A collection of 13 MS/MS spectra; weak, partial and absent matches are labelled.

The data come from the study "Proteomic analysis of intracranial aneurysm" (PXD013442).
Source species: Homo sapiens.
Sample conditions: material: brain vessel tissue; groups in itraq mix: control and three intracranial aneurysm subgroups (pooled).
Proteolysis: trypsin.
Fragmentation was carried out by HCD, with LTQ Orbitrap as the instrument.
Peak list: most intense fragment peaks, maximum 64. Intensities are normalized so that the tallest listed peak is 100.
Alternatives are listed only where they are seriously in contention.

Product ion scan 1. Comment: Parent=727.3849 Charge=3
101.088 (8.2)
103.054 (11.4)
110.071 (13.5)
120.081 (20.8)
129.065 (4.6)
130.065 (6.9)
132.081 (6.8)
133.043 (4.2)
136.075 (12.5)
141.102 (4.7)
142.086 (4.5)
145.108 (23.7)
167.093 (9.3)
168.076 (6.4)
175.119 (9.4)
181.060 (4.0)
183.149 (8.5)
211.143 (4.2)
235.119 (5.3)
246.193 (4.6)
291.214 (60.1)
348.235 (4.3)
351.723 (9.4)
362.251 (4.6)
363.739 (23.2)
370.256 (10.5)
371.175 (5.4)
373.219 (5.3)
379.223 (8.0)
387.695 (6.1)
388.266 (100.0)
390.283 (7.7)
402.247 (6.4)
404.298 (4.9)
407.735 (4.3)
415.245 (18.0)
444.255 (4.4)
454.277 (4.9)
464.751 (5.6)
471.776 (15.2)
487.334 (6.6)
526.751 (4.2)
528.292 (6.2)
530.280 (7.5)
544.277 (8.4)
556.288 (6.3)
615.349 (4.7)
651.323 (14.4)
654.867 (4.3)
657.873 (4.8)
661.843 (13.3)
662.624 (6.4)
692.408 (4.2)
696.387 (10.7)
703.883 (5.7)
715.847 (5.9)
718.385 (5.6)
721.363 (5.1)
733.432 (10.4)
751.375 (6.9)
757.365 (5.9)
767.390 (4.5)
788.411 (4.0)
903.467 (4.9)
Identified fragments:
- 175.119: y(1) +R
- 751.375: y(6)
- 661.843: y(10)²⁺
- 718.385: y(11)²⁺ +L
- 903.467: y(14)²⁺ +PIC(cam)
- 657.873: b(9)²⁺
- 788.411: b(11)-NH3²⁺
- 133.043: immonium C(cam)
- 136.075: immonium Y
- 145.108: intact tag
Candidate: (itraq4)-VMPIC(cam)LPSK(itraq4)DYAE(cam)VGR
ID confidence: 35%
Precursor neutral mass: 2179.133 Da

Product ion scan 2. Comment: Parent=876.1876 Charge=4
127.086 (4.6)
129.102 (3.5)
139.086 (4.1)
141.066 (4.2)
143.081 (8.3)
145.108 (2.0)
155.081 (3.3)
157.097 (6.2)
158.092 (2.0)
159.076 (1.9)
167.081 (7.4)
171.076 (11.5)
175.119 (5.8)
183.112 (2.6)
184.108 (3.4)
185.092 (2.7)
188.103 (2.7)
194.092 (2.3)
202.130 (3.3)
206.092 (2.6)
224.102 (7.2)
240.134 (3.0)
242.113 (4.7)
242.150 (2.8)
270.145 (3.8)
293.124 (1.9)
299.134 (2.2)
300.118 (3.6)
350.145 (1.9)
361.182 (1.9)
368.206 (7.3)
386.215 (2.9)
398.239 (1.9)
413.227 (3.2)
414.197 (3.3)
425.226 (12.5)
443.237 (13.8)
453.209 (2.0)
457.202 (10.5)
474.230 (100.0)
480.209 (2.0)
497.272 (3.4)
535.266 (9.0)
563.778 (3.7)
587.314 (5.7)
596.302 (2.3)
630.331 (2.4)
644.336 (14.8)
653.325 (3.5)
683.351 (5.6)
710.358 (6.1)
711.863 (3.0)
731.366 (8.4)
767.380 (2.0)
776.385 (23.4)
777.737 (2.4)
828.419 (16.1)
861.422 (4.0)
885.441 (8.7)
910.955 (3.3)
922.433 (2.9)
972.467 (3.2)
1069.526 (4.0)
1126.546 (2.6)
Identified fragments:
- 175.119: y(1) +R
- 361.182: y(3) +GE
- 474.230: y(4) +P(ox)
- 587.314: y(5) +L
- 644.336: y(6) +G
- 731.366: y(7) +S
- 828.419: y(8) +P
- 885.441: y(9) +G
- 972.467: y(10) +S
- 1069.526: y(11) +P
- 535.266: y(11)²⁺
- 1126.546: y(12) +G
- 563.778: y(12)²⁺
- 202.130: b(1) +(itraq4)-G
- 386.215: b(3) +PS
- 443.237: b(4) +G
- 710.358: b(7) +PP(ox)G
- 922.433: b(9) +PD
- 683.351: b(12)²⁺ +GNK(itraq4)
- 711.863: b(13)²⁺ +G
- 776.385: b(14)²⁺ +E
- 861.422: b(16)²⁺ +P(ox)G
- 910.955: b(17)²⁺ +V
- 158.092: y(1)-NH3
- 457.202: y(4)-NH3
- 368.206: b(3)-H2O
- 425.226: b(4)-H2O
- 767.380: b(14)-H2O²⁺
- 127.086: internal GP-CO
- 129.102: internal GV-CO
- 141.066: internal GT-H2O
- 143.081: internal P(ox)G-CO
- 155.081: internal GP
- 157.097: internal GV
- 159.076: internal GT
- 167.081: internal PS-H2O
- 171.076: internal P(ox)G
- 185.092: internal PS
- 224.102: internal PSG-H2O
- 242.113: internal PSG
- 270.145: internal P(ox)GV
- 299.134: internal GPSG
- 300.118: internal GEP(ox)
- 480.209: internal PP(ox)GPD
- 497.272: internal P(ox)GVVGA
- 145.108: intact tag
Candidate: (itraq4)-GPSGPP(ox)GPDGNK(itraq4)GEP(ox)GVVGAVGTAGPSGPSGLP(ox)GER
ID confidence: 70%
Precursor neutral mass: 3500.721 Da

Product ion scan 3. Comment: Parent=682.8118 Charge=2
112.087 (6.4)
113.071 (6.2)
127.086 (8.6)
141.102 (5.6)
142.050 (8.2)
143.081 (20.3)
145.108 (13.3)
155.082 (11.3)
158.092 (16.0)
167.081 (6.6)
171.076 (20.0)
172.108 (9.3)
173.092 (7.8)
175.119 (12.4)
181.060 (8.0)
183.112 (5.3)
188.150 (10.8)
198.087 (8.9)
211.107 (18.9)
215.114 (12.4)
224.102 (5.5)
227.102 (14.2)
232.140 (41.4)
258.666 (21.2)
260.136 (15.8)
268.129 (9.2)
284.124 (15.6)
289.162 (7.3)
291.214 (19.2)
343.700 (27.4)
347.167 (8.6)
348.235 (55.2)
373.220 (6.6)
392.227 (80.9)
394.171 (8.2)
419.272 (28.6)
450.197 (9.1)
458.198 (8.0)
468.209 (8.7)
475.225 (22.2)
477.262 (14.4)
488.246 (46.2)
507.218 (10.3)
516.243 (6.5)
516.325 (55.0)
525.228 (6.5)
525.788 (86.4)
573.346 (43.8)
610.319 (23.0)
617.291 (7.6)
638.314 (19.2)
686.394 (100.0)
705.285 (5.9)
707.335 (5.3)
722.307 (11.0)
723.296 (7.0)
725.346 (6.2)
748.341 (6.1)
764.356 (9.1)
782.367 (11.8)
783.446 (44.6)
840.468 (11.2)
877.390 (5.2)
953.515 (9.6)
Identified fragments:
- 175.119: y(1) +R
- 232.140: y(2) +G
- 347.167: y(3) +N(deam)
- 475.225: y(4) +Q
- 748.341: y(6) +C(cam)L
- 877.390: y(7) +E
- 260.136: b(1) +(itraq4)-D
- 373.220: b(2) +I
- 488.246: b(3) +D
- 617.291: b(4) +E
- 158.092: y(1)-NH3
- 215.114: y(2)-NH3
- 458.198: y(4)-NH3
- 112.087: immonium R-NH3
- 145.108: intact tag
Candidate: (itraq4)-DIDEC(cam)LQN(deam)GR
ID confidence: 99%
Protein match: Fibrillin-1 (FBN1, P35555); Precursor neutral mass: 1363.609 Da

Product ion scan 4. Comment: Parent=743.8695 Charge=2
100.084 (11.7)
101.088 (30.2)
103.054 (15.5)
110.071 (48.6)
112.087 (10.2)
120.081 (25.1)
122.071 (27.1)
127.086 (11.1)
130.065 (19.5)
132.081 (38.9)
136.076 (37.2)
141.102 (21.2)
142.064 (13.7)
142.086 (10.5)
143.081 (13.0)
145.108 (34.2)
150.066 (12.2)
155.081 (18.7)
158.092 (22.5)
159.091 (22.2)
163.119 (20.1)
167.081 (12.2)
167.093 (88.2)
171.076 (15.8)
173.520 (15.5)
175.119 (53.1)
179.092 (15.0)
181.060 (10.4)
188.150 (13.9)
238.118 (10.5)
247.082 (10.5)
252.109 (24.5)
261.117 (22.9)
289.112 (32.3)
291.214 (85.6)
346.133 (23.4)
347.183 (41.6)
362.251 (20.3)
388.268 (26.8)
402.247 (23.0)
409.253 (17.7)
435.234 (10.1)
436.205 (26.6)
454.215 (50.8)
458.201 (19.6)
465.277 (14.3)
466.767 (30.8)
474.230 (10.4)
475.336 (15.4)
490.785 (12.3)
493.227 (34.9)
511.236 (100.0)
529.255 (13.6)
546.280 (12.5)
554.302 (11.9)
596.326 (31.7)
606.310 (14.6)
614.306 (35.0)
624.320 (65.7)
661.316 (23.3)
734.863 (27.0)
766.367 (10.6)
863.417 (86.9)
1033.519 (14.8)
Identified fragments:
- 175.119: y(1) +R
- 546.280: y(4) +NAW
- 766.367: y(6) +GY
- 863.417: y(7) +P
- 1033.519: y(9) +GL
- 614.306: y(10)²⁺ +H(cam)
- 454.215: b(2) +(itraq4)-DH(cam)
- 511.236: b(3) +G
- 624.320: b(4) +L
- 158.092: y(1)-NH3
- 529.255: y(4)-NH3
- 436.205: b(2)-H2O
- 493.227: b(3)-H2O
- 606.310: b(4)-H2O
- 596.326: a(4)
- 734.863: precursor-H2O²⁺
- 110.071: immonium H
- 112.087: immonium R-NH3
- 136.076: immonium Y
- 159.091: immonium W
- 145.108: intact tag
Candidate: (itraq4)-DH(cam)GLPGYNAWR
ID confidence: 75%
Precursor neutral mass: 1485.724 Da

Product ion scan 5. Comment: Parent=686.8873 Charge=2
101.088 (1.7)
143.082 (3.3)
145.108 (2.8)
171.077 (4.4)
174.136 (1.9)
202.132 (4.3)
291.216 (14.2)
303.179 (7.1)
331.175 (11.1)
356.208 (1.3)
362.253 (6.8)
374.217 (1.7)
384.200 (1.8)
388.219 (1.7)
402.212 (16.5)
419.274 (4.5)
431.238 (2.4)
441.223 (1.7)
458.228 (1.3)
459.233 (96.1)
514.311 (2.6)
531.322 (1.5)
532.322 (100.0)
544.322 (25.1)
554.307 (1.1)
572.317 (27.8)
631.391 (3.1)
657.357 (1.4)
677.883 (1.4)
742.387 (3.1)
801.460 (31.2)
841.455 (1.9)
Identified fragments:
- 291.216: y(1) +K(itraq4)
- 362.253: y(2) +A
- 419.274: y(3) +G
- 532.322: y(4) +P(ox)
- 631.391: y(5) +V
- 801.460: y(7) +P(ox)G
- 202.132: b(1) +(itraq4)-G
- 331.175: b(2) +E
- 402.212: b(3) +A
- 459.233: b(4) +G
- 572.317: b(5) +I
- 742.387: b(7) +P(ox)G
- 841.455: b(8) +V
- 514.311: y(4)-H2O
- 384.200: b(3)-H2O
- 441.223: b(4)-H2O
- 554.307: b(5)-H2O
- 174.136: a(1)
- 303.179: a(2)
- 374.217: a(3)
- 431.238: a(4)
- 544.322: a(5)
- 677.883: precursor-H2O²⁺
- 143.082: internal P(ox)G-CO
- 171.077: internal P(ox)G
- 145.108: intact tag
Candidate: (itraq4)-GEAGIP(ox)GVP(ox)GAK(itraq4)
ID confidence: 75%
Precursor neutral mass: 1371.760 Da

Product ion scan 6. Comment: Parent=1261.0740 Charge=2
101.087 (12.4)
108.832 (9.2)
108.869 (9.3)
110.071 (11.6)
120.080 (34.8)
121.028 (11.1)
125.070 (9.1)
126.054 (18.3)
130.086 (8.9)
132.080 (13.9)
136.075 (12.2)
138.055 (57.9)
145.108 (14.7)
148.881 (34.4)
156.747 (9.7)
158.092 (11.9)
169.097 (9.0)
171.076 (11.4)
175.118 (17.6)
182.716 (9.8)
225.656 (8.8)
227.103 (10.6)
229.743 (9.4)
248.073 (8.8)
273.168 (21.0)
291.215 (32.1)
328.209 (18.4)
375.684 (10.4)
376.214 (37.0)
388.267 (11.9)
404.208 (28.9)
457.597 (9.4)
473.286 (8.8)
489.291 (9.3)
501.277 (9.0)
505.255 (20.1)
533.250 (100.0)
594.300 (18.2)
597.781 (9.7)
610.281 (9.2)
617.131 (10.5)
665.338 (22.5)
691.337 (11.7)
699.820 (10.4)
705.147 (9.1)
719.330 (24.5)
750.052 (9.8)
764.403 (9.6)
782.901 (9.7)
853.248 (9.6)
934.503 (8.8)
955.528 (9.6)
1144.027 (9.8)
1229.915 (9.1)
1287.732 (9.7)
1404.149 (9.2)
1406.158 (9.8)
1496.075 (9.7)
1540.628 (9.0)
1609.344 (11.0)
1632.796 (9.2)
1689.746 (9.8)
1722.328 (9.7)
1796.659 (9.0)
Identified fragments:
- 175.118: y(1) +R
- 594.300: y(5)
- 665.338: y(6) +A
- 764.403: y(7) +V
- 934.503: y(9) +GL
- 273.168: b(2) +(itraq4)-AG
- 404.208: b(3) +M
- 533.250: b(4) +E
- 719.330: b(5) +W
- 158.092: y(1)-NH3
- 376.214: a(3)
- 505.255: a(4)
- 691.337: a(5)
- 120.080: immonium F
- 136.075: immonium Y
- 145.108: intact tag
Candidate: (itraq4)-AGMEWYQTC(cam)SNN(deam)GLVAGFQSR
ID confidence: 70%
Also possible: (itraq4)-AGMEWYQTC(cam)SNNGLVAGFQSR selected as M+1 - 15%
The extra dalton could be deamidation or an isotope peak.
Precursor neutral mass: 2520.133 Da

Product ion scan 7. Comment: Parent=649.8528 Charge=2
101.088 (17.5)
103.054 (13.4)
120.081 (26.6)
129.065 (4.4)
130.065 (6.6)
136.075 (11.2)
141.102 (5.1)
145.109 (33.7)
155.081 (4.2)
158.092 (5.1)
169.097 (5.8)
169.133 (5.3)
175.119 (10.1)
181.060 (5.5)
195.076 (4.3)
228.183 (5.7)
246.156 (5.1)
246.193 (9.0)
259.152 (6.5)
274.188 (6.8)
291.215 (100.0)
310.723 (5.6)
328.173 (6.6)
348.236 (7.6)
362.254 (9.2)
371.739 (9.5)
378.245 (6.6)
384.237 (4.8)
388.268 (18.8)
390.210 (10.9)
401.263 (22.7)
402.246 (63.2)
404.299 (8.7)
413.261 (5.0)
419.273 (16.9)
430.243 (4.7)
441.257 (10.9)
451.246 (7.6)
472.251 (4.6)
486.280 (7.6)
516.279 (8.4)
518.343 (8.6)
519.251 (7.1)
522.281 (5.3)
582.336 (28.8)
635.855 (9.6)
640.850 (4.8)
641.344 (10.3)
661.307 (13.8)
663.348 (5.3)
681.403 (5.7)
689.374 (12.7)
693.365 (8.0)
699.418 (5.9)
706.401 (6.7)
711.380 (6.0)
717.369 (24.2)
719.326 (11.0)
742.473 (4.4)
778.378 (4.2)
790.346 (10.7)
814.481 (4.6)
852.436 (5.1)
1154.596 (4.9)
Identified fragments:
- 291.215: y(1) +K(itraq4)
- 419.273: y(2) +Q
- 582.336: y(3) +Y
- 711.380: y(4) +E
- 259.152: b(1) +(itraq4)-N
- 328.173: b(2) +S(-h2o)
- 441.257: b(3) +L
- 717.369: b(5) +FE
- 274.188: y(1)-NH3
- 401.263: y(2)-H2O
- 402.246: y(2)-NH3
- 693.365: y(4)-H2O
- 413.261: a(3)
- 689.374: a(5)
- 640.850: precursor-H2O²⁺
- 641.344: precursor-NH3²⁺
- 120.081: immonium F
- 136.075: immonium Y
- 145.109: intact tag
Candidate: (itraq4)-NS(-h2o)LFEYQK(itraq4)
ID confidence: 85%
Protein match: Fibrinogen alpha chain (FGA, P02671); Precursor neutral mass: 1297.691 Da

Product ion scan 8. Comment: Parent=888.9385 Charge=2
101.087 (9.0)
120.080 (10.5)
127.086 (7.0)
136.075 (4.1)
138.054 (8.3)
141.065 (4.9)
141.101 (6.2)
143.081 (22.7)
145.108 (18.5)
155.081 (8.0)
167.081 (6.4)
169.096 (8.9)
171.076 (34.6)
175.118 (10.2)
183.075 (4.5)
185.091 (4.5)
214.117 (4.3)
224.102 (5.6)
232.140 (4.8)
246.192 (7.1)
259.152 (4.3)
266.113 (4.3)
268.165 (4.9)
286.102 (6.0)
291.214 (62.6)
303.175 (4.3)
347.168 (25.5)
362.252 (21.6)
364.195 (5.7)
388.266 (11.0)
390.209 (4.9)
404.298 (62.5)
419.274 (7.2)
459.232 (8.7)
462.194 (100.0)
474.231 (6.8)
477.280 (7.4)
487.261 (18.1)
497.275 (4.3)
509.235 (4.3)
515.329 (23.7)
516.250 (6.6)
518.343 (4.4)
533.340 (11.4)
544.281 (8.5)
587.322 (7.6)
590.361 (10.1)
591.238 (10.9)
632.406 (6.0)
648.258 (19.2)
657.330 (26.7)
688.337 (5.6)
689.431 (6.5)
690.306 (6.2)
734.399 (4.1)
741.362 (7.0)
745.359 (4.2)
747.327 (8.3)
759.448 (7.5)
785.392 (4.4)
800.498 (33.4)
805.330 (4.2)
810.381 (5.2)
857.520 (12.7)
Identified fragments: none
Candidate: unidentified
Precursor neutral mass: 1775.862 Da

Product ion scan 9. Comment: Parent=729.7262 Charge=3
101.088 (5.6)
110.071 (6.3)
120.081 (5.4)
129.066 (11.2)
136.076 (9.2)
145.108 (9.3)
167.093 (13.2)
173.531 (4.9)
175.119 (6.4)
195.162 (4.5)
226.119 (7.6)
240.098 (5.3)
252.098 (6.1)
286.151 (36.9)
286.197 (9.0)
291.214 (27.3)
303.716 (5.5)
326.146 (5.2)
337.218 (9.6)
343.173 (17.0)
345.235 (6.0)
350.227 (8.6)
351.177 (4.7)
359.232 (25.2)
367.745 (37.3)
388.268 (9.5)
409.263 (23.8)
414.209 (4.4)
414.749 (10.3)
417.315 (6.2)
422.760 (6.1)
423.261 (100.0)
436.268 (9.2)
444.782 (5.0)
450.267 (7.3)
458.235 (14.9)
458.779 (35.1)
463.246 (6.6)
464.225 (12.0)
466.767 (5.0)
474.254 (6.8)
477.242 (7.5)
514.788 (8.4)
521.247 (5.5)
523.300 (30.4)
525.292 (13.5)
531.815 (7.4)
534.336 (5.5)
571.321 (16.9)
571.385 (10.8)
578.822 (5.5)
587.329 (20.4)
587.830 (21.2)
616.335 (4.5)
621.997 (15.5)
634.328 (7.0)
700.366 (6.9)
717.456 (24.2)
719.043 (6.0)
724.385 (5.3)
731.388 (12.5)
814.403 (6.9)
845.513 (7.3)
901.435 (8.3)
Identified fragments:
- 175.119: y(1) +R
- 286.151: y(2) +E(-h2o)
- 458.235: y(4) +AT
- 571.321: y(5) +L
- 700.366: y(6) +E
- 814.403: y(7) +N
- 901.435: y(8) +S
- 717.456: b(4)
- 359.232: b(4)²⁺
- 845.513: b(5) +Q
- 423.261: b(5)²⁺
- 458.779: b(6)²⁺ +A
- 523.300: b(7)²⁺ +E
- 587.329: b(8)²⁺ +Q
- 571.385: b(3)-H2O
- 286.197: b(3)-H2O²⁺
- 350.227: b(4)-H2O²⁺
- 414.749: b(5)-NH3²⁺
- 450.267: b(6)-NH3²⁺
- 514.788: b(7)-NH3²⁺
- 578.822: b(8)-NH3²⁺
- 587.830: b(8)²⁺ iso1
Candidate: (itraq4)-K(itraq4)ATQQAEQLSNELATE(-h2o)R
ID confidence: 75%
Also possible: (itraq4)-K(itraq4)ATQQAEQLSNELAT(-h2o)ER - 15%
Same sequence; the site is what is uncertain.
Protein match: Myosin-11 (MYH11, P35749); Precursor neutral mass: 2186.157 Da

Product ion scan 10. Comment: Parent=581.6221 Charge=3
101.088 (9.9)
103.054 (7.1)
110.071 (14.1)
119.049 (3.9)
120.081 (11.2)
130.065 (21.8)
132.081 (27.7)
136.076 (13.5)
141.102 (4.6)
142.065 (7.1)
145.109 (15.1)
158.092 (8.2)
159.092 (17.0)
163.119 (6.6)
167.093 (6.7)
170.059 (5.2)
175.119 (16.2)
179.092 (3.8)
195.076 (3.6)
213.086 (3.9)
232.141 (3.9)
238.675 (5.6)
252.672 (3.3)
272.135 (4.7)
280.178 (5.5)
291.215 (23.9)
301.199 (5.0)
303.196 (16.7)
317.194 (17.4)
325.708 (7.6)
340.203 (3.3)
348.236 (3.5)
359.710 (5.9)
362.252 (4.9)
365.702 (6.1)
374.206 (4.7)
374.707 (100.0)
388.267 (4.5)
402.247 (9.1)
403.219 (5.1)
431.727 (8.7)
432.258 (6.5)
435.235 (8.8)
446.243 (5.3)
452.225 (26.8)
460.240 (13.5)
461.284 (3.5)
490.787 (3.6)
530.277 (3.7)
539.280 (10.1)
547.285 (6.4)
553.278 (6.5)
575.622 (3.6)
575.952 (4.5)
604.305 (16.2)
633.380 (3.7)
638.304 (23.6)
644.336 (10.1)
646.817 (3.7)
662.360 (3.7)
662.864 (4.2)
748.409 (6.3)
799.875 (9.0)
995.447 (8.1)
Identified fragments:
- 175.119: y(1) +R
- 452.225: y(3) +YN
- 638.304: y(4) +W
- 995.447: y(8)
- 232.141: b(1) +(itraq4)-S
- 252.672: b(2)²⁺ +K(itraq4)
- 633.380: b(3) +E
- 317.194: b(3)²⁺
- 748.409: b(4) +D
- 374.707: b(4)²⁺
- 403.219: b(5)²⁺ +G
- 431.727: b(6)²⁺ +G
- 460.240: b(7)²⁺ +G
- 553.278: b(8)²⁺ +W
- 158.092: y(1)-NH3
- 272.135: y(2)-NH3
- 365.702: b(4)-H2O²⁺
- 575.622: precursor-H2O³⁺
- 402.247: internal K(itraq4)E
- 136.076: immonium Y
- 159.092: immonium W
- 145.109: intact tag
- 575.952: precursor-H2O³⁺ iso1
Candidate: (itraq4)-SK(itraq4)EDGGGWWYNR
ID confidence: 99%
Protein match: Fibrinogen beta chain (FGB, P02675); Precursor neutral mass: 1741.844 Da

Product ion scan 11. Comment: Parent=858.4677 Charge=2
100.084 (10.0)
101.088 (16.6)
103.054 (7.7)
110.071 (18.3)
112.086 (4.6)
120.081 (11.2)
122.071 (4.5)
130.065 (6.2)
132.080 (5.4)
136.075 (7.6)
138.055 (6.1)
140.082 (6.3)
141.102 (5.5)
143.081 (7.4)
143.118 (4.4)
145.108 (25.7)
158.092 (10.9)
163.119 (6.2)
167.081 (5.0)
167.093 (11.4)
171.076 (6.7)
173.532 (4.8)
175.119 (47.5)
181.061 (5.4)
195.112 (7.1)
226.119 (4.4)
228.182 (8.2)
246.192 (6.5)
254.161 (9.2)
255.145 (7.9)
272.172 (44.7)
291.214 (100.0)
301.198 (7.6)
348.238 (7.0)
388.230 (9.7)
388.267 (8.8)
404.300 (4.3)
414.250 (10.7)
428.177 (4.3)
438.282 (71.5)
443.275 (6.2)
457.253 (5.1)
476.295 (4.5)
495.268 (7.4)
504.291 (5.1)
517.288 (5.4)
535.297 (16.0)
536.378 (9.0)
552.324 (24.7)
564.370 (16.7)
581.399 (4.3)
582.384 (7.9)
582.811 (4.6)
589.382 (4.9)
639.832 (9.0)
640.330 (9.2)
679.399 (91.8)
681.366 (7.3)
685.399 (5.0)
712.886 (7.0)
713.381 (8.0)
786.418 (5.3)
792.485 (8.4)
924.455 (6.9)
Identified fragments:
- 291.214: y(1) +K(itraq4)
- 438.282: y(2) +F
- 552.324: y(3) +N
- 681.366: y(4) +E
- 924.455: y(6) +GE(cam)
- 712.886: y(9)²⁺ +K(itraq4)DL
- 564.370: b(2) +(itraq4)-FK(itraq4)
- 679.399: b(3) +D
- 792.485: b(4) +L
- 582.811: b(7)²⁺ +GE(cam)E
- 639.832: b(8)²⁺ +N
- 535.297: y(3)-NH3
- 536.378: a(2)
- 388.230: internal K(itraq4)D
- 120.081: immonium F
- 145.108: intact tag
- 640.330: b(8)²⁺ iso1
Candidate: (itraq4)-FK(itraq4)DLGE(cam)ENFK(itraq4)
ID confidence: 70%
Precursor neutral mass: 1714.921 Da

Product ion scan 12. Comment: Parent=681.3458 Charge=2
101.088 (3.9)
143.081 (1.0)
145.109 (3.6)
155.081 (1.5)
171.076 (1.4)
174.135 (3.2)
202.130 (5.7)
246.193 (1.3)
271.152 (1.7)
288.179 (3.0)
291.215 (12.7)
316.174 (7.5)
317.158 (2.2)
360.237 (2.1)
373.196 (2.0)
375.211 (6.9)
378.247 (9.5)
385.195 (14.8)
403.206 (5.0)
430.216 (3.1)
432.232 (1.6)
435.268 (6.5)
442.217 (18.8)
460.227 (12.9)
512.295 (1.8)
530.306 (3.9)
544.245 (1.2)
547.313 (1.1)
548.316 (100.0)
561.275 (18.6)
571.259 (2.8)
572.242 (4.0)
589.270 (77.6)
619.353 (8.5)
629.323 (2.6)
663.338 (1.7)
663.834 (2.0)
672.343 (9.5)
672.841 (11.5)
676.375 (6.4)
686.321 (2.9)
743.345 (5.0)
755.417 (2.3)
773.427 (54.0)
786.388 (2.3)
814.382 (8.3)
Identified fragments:
- 291.215: y(1) +K(itraq4)
- 378.247: y(2) +S
- 435.268: y(3) +G
- 548.316: y(4) +P(ox)
- 619.353: y(5) +A
- 676.375: y(6) +G
- 773.427: y(7) +P
- 202.130: b(1) +(itraq4)-G
- 316.174: b(2) +N
- 403.206: b(3) +S
- 460.227: b(4) +G
- 589.270: b(5) +E
- 686.321: b(6) +P
- 743.345: b(7) +G
- 814.382: b(8) +A
- 360.237: y(2)-H2O
- 530.306: y(4)-H2O
- 755.417: y(7)-H2O
- 385.195: b(3)-H2O
- 442.217: b(4)-H2O
- 571.259: b(5)-H2O
- 572.242: b(5)-NH3
- 174.135: a(1)
- 288.179: a(2)
- 375.211: a(3)
- 432.232: a(4)
- 561.275: a(5)
- 786.388: a(8)
- 672.343: precursor-H2O²⁺
- 672.841: precursor-NH3²⁺
- 143.081: internal P(ox)G-CO
- 155.081: internal PG
- 171.076: internal P(ox)G
- 145.109: intact tag
Candidate: (itraq4)-GNSGEPGAP(ox)GSK(itraq4)
ID confidence: 90%
Protein match: Collagen alpha-1(I) chain (COL1A1, P02452); Precursor neutral mass: 1360.677 Da

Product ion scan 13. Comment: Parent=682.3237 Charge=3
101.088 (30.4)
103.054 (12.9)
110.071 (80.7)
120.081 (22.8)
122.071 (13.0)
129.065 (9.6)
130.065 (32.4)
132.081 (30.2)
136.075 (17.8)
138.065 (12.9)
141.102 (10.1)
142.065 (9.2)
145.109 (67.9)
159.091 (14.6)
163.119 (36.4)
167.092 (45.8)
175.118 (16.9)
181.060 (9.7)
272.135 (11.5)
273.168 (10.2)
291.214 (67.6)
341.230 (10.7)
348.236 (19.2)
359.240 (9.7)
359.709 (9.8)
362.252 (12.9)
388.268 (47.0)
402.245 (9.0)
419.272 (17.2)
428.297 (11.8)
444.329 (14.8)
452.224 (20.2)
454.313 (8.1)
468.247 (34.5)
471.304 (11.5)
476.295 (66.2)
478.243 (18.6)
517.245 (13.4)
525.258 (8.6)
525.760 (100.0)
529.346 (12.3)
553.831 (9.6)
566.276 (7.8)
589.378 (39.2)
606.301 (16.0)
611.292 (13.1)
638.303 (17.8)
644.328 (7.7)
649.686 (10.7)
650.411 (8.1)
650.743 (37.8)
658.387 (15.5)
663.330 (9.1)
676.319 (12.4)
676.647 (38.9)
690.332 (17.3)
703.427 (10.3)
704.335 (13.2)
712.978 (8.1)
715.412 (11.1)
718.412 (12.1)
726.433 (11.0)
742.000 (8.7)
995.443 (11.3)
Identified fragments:
- 175.118: y(1) +R
- 452.224: y(3) +YN
- 638.303: y(4) +W
- 995.443: y(8)
- 273.168: b(1) +(itraq4)-Q
- 468.247: b(5)²⁺
- 525.760: b(6)²⁺ +D
- 611.292: b(9)²⁺ +GGG
- 704.335: b(10)²⁺ +W
- 272.135: y(2)-NH3
- 517.245: b(6)-NH3²⁺
- 676.319: precursor-H2O³⁺
- 676.647: precursor-NH3³⁺
- 663.330: internal C(pam)SK(itraq4)E
- 136.075: immonium Y
- 159.091: immonium W
- 145.109: intact tag
Candidate: (itraq4)-QC(pam)SK(itraq4)EDGGGWWYNR
ID confidence: 65%
Precursor neutral mass: 2043.949 Da